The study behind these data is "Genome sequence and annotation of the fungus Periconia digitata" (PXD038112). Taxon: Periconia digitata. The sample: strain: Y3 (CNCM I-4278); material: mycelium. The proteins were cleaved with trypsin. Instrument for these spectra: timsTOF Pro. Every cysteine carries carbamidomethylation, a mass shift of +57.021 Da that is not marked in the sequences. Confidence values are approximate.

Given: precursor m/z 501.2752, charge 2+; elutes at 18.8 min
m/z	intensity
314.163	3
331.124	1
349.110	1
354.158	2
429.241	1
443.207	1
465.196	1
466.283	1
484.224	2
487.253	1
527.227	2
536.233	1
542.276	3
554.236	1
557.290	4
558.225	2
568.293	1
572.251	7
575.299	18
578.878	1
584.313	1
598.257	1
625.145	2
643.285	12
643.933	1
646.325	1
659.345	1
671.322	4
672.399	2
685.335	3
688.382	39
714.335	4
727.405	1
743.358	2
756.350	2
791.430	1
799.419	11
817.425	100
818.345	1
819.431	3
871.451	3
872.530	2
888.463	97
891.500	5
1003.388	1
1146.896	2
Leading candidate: IAELEEAVK, 0.99
Bonds covered: 5 of 8; Protein: Uncharacterized protein (PDIGIT_LOCUS7175, A0A9W4UFV2); Residues: 602-610; Order taken from the database: A7-K9
Labelled peaks:
* 575.299 = y5
* 688.382 = y6
* 817.425 = y7
* 888.463 = y8
* 685.335 = b6
* 557.290 = y5-H2O
* 799.419 = y7-H2O
* 443.207 = int. AELE